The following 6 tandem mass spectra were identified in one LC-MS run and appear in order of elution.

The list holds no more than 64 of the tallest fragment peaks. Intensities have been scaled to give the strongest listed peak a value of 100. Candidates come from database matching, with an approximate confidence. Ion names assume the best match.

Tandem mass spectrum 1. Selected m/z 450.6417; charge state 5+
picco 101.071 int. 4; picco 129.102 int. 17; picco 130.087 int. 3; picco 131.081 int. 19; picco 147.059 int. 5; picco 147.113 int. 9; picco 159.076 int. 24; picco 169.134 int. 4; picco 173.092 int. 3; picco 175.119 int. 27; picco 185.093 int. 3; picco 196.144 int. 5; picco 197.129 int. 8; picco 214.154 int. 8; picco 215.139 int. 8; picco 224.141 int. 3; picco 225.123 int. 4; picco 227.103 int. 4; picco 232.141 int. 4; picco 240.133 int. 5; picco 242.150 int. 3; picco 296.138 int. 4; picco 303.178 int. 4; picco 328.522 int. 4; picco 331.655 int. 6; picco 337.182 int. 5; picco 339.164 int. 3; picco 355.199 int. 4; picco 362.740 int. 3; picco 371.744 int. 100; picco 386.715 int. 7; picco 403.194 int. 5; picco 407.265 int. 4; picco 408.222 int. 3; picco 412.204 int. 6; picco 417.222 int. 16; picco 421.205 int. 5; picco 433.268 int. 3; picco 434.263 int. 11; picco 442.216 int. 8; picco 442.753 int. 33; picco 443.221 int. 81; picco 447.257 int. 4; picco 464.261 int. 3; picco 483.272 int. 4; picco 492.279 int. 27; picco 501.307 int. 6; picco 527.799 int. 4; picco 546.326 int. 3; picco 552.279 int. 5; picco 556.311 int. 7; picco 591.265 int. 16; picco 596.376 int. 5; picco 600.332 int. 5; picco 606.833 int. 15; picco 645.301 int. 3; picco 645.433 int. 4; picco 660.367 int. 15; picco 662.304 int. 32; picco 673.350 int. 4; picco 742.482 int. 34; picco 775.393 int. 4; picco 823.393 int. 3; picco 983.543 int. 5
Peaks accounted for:
492.279 → y8^2
129.102 → y1-H2O
606.833 → y11^2
147.113 → y1
556.311 → y10^2
501.307 → y4
412.204 → b9-H2O^2
240.133 → b2-H2O
421.205 → b9^2
983.543 → y8
337.182 → b3-H2O
552.279 → b6-H2O
483.272 → y8-H2O^2
527.799 → y9^2
328.522 → y8^3
673.350 → b15-H2O^2
355.199 → b3
101.071 → imm(Q)
823.393 → b9-H2O
408.222 → b4-H2O
130.087 → y1-NH3
242.150 → y4-H2O^2
Peptide: EKPASGPSSPVTGAPEQKPEKK, probability 90%
Intensity explained: 21%; Source protein: Dihydrolipoyllysine-residue succinyltransferase (Amuc_1692, B2UM66); Protein positions: 93-114; Order not fixed by the main ion series: E1-P3, A4-S9, P10-V11, P15-K18, P19-K21

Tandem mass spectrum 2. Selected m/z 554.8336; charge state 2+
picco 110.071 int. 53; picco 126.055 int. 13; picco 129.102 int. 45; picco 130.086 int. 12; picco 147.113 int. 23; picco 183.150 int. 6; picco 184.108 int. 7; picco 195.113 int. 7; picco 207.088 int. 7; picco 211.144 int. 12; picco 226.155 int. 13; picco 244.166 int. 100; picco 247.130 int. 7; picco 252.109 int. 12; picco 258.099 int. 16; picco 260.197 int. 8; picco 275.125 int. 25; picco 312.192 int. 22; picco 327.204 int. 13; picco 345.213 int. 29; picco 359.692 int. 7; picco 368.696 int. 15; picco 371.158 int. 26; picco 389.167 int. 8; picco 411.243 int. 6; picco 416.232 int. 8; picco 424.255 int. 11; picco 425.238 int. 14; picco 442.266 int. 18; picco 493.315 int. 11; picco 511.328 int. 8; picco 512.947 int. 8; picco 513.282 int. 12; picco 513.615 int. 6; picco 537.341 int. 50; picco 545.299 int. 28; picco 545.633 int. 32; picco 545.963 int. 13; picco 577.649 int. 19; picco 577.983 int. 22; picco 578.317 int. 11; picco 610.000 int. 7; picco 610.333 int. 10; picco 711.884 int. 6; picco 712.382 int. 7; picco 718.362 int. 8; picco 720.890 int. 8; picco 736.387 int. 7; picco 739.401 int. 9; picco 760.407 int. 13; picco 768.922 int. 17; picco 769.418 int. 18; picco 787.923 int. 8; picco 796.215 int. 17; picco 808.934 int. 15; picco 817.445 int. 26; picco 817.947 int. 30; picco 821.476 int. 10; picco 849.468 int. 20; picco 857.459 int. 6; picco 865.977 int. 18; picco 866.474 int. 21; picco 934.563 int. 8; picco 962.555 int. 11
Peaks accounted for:
110.071 → imm(H)
129.102 → y1-H2O
147.113 → y1
849.468 → b8
368.696 → b7^2
425.238 → b8^2
130.086 → y1-NH3
578.317 → b5
962.555 → b9
821.476 → a8
260.197 → y2
416.232 → b8-H2O^2
934.563 → a9
359.692 → b7-H2O^2
736.387 → b7
Peptide: VNRHAASLLK, probability 90%
Intensity explained: 24%; Source protein: Secreted protein (Amuc_1767, B2UMM9); Protein positions: 149-158; Order not fixed by the main ion series: V1-A5, A6-S7

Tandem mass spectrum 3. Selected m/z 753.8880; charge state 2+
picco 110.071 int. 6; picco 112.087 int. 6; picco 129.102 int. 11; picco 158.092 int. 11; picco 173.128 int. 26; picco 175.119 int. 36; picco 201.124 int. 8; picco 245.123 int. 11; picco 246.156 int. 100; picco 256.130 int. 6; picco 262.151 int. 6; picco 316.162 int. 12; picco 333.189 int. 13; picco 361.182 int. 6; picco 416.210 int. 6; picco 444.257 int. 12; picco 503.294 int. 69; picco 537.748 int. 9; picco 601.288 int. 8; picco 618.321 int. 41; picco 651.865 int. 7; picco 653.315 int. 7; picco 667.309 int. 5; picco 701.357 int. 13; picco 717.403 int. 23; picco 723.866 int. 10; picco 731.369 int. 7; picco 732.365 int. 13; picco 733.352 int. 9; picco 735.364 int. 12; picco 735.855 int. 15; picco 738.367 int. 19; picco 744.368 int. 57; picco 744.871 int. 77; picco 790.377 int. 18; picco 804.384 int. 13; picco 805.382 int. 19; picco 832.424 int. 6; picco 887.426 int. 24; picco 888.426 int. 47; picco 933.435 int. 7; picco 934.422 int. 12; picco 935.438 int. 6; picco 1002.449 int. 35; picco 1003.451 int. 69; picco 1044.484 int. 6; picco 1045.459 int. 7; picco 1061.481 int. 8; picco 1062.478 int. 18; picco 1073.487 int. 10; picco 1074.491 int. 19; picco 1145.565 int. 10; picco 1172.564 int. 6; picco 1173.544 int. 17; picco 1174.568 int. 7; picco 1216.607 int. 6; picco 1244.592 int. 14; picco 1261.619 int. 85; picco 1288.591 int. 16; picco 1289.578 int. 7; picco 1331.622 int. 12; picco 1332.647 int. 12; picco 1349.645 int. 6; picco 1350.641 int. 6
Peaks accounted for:
246.156 → y2
1261.619 → b12
744.871 → prec-H2O^2
175.119 → y1
717.403 → y6
790.377 → b8
1244.592 → b12-NH3
701.357 → y13-H2O^2
1332.647 → b13
158.092 → y1-NH3
1145.565 → y10-NH3
112.087 → imm(R-NH3)
832.424 → y7
416.210 → b5
1216.607 → y11-NH3
361.182 → y3
256.130 → b3-H2O
Peptide: SSVAAMKDTVRDAR, probability 90%
Intensity explained: 36%; Source protein: Mammalian cell entry related domain protein (Amuc_0161, B2ULW1); Protein positions: 224-237; Order not fixed by the main ion series: S1-A5, M6-K7, T9-R11
Another precursor seems to contribute: SISRQEADDAVASR/2 at m/z 752.87, with b2 201.124, y2 262.151, y3 333.189, b4 444.257, y5 503.294, y6 618.321, y7 733.352, y8 804.384, b8 887.426, b9 1002.449, y10 1061.481, b10 1073.487

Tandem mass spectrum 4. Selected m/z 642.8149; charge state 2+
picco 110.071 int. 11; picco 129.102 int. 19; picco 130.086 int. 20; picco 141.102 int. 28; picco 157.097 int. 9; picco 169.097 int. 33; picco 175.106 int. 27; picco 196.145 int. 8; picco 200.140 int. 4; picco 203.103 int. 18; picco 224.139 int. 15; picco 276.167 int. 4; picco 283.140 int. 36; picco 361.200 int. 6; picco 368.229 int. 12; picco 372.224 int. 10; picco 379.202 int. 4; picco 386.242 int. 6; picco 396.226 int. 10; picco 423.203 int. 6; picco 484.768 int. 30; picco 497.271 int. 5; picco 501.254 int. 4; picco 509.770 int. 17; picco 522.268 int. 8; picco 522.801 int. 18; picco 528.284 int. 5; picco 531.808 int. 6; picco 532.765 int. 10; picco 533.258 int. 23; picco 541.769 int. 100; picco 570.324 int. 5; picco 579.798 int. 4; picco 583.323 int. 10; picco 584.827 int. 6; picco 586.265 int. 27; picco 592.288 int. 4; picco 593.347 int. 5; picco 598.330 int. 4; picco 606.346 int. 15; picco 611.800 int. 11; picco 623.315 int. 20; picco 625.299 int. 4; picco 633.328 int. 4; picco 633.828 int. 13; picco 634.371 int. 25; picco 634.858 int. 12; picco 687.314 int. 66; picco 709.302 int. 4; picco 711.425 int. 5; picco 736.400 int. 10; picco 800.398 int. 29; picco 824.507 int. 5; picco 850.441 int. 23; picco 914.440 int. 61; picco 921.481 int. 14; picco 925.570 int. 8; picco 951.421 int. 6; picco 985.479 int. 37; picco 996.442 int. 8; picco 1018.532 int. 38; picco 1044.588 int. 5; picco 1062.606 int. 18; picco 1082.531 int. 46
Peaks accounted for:
541.769 → y9^2
687.314 → y5
914.440 → y7
1082.531 → y9
1018.532 → y9-CH4SO
985.479 → y8
283.140 → int PAN
169.097 → int PA
800.398 → y6
141.102 → int PA-CO
175.106 → a2
586.265 → y4
850.441 → y7-CH4SO
533.258 → y9-NH3^2
623.315 → y5-CH4SO
203.103 → b2
509.770 → y9-CH4SO^2
921.481 → y8-CH4SO
396.226 → int PANL
736.400 → y6-CH4SO
532.765 → y9-H2O^2
522.268 → y4-CH4SO
423.203 → y3
497.271 → int PANLT
276.167 → y2
592.288 → y10^2
Peptide: TTPANLTYM[Oxidation]TR, probability 99%
Intensity explained: 66%; Source protein: Uncharacterized protein (Amuc_0174, B2ULX4); Protein positions: 219-229; Order not fixed by the main ion series: T10-R11

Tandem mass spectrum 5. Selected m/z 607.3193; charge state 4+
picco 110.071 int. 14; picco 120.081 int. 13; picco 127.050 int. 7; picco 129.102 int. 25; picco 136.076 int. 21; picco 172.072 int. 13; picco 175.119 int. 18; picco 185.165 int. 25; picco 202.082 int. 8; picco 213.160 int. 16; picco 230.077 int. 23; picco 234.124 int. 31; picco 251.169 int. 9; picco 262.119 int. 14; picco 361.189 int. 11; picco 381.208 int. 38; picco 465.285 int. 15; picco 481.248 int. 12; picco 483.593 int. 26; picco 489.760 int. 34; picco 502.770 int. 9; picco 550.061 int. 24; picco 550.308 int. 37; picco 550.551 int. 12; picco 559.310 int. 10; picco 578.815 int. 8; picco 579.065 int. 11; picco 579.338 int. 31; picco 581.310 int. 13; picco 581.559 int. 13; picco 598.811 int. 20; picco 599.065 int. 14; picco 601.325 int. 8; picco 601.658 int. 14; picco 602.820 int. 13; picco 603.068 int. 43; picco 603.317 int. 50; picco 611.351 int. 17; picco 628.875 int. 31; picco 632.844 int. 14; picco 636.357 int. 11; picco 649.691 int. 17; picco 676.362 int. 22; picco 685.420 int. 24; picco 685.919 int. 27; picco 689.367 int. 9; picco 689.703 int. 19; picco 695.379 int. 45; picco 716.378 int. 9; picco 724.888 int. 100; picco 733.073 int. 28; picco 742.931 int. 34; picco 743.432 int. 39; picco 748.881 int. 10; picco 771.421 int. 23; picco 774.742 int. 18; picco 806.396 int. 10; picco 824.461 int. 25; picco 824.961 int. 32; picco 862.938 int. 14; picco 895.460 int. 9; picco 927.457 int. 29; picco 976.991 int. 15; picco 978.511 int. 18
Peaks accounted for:
603.317 → prec-NH3^4 isotope
603.068 → prec-NH3^4
234.124 → a2
927.457 → y15^2
129.102 → y1-H2O
136.076 → imm(Y)
689.703 → y17^3 isotope
976.991 → y16^2
262.119 → b2
862.938 → y14^2
120.081 → imm(F)
602.820 → prec-H2O^4
361.189 → b3
748.881 → y12^2
806.396 → y13^2
895.460 → y15-CH4SO^2
689.367 → y17^3
Peptide: NFVLVELDYPRGKEQSKEM[Oxidation]K, probability 90%
Intensity explained: 25%; Source protein: Thioredoxin domain (Amuc_0147, B2ULU7); Protein positions: 74-93; Order not fixed by the main ion series: N1-F2, Y9-K20

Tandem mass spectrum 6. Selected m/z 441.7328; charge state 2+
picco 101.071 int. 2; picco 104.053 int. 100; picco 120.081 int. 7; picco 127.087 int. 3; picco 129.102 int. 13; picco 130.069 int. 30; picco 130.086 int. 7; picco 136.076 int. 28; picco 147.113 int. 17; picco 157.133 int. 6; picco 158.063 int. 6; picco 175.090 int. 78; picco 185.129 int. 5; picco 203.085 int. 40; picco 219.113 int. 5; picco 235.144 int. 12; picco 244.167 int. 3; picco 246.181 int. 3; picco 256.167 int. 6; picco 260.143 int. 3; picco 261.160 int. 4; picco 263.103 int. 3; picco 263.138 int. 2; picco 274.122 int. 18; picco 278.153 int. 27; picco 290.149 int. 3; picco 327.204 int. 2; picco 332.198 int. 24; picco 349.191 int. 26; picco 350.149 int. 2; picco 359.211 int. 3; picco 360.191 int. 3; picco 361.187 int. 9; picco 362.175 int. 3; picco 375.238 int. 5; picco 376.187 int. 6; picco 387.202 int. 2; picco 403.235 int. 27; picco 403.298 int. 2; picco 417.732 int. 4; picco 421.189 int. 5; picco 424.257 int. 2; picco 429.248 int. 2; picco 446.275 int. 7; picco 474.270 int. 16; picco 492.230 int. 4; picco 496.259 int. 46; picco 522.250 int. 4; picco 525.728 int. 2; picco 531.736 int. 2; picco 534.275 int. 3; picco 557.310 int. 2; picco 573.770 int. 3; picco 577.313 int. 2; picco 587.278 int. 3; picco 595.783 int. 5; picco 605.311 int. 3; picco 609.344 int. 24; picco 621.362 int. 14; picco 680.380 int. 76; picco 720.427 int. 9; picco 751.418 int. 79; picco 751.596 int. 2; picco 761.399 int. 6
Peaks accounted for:
104.053 → imm(M)
751.418 → y7
175.090 → a2
680.380 → y6
496.259 → y4
203.085 → b2
403.235 → int AAIF
278.153 → y2
349.191 → y3
332.198 → int AIF
609.344 → y5
274.122 → b3
147.113 → y1
129.102 → y1-H2O
130.086 → y1-NH3
120.081 → imm(F)
157.133 → int AI-CO
256.167 → int AAI
219.113 → int FA
185.129 → int AI
261.160 → int IF
534.275 → b5
260.143 → y2-H2O
605.311 → b6
359.211 → a4
577.313 → a6
387.202 → b4
Peptide: MAAIFAMK, probability 99%
Intensity explained: 75%; Source protein: Elongation factor G (fusA, B2UMU2); Protein positions: 606-613; Order not fixed by the main ion series: none

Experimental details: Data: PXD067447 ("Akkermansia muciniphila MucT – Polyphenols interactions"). The sample was sourced from Akkermansia muciniphila ATCC BAA-835. The sample: strain: MucT (ATCC BAA-835); material: cells; medium: basal medium; treatment: vehicle control; time: 21 h. Enzyme used for proteolysis: trypsin. Run on Orbitrap Exploris 480, fragmented with HCD.